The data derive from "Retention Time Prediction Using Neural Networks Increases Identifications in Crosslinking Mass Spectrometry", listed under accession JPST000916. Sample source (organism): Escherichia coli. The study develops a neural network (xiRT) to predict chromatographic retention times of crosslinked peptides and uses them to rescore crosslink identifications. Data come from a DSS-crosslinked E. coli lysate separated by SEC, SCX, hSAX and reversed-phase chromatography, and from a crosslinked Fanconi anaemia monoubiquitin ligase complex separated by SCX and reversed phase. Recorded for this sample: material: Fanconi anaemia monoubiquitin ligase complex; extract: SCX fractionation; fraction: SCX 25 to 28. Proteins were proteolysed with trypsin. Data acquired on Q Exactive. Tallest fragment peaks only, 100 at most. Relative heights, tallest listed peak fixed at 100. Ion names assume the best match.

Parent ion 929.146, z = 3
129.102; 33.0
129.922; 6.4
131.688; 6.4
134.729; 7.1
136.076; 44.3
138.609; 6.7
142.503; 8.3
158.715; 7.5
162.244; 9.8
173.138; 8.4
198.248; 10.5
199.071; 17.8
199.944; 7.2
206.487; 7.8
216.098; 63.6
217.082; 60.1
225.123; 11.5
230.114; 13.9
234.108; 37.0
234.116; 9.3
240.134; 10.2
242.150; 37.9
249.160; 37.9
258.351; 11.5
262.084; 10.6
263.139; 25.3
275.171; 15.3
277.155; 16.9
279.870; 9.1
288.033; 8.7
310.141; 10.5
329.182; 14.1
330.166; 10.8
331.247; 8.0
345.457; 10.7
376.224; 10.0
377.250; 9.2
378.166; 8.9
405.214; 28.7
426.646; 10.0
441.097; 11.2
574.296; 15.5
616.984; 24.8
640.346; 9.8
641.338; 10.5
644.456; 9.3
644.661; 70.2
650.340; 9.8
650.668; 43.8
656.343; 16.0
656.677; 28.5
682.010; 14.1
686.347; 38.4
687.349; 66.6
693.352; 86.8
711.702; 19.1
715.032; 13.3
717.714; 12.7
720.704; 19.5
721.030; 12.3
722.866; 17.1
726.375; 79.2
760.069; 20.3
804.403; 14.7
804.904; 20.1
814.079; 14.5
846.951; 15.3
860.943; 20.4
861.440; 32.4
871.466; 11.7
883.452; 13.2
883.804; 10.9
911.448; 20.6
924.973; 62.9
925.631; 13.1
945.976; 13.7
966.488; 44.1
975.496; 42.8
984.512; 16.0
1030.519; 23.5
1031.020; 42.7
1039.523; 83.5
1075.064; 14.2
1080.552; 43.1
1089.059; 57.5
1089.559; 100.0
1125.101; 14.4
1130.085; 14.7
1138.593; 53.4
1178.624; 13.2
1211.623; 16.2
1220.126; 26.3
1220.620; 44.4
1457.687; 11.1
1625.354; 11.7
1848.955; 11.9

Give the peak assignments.
m/z 234.108: y2
m/z 686.347: b8
m/z 871.466: b10
m/z 1178.624: b13
m/z 722.866: b15²⁺
m/z 804.403: b16²⁺
m/z 860.943: b17²⁺
m/z 1848.955: b18
m/z 924.973: b18²⁺
m/z 975.496: b19²⁺
m/z 1039.523: b20²⁺
m/z 1089.059: b21²⁺
m/z 1138.593: b22²⁺
m/z 1220.126: b23²⁺
m/z 216.098: y2-H2O
m/z 217.082: y2-NH3
m/z 329.182: y3-H2O
m/z 330.166: y3-NH3
m/z 277.155: b7-H2O²⁺
m/z 966.488: b19-H2O²⁺
m/z 1030.519: b20-H2O²⁺
m/z 1031.020: b20-NH3²⁺
m/z 1080.552: b21-NH3²⁺
m/z 1130.085: b22-NH3²⁺
m/z 1211.623: b23-NH3²⁺
m/z 376.224: internal VYL
m/z 405.214: internal YLQ
m/z 136.076: Y immonium
m/z 804.904: b16²⁺ iso1
m/z 861.440: b17²⁺ iso1
m/z 1089.559: b21²⁺ iso1
m/z 1220.620: b23²⁺ iso1

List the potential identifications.
KSGIGGADGKHGLHEYLQTQVVYLQS
Probability correct: 0.99
Also possible: -

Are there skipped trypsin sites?
Number missed: 2, directly after K1 and K10.